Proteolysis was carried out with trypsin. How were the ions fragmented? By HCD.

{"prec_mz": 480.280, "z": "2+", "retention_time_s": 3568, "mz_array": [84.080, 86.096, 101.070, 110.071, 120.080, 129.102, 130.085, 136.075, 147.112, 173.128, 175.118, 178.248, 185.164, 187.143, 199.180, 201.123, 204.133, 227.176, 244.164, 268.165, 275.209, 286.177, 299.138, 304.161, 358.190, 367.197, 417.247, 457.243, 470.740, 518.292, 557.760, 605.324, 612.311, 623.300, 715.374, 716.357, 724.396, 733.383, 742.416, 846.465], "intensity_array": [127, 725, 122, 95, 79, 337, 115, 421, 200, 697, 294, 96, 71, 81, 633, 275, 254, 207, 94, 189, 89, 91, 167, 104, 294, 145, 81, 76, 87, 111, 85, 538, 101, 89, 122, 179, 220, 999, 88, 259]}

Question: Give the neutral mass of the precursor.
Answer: Taking the proton mass 1.00728 off the m/z and then multiplying by 2 gives 958.545 Da.

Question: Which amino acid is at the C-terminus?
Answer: Arginine, i.e. R.

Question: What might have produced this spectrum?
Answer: ILQSTIER, probability 0.99

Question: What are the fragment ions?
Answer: 86.096 -> immonium L/I; 101.070 -> immonium Q; 175.118 -> y1; 199.180 -> a2; 227.176 -> b2; 304.161 -> y2; 358.190 -> y6-H2O(2+); 367.197 -> y6(2+); 417.247 -> y3; 518.292 -> y4; 605.324 -> y5; 715.374 -> y6-H2O; 716.357 -> y6-NH3; 733.383 -> y6; 846.465 -> y7

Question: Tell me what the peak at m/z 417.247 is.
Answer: At m/z 417.247 the ion is y3, which denotes the last 3 residues (IER), charge 1+.

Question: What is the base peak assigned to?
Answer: That peak, m/z 733.383, is y6: the last 6 residues (QSTIER), charge 1+.

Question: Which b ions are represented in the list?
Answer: b2.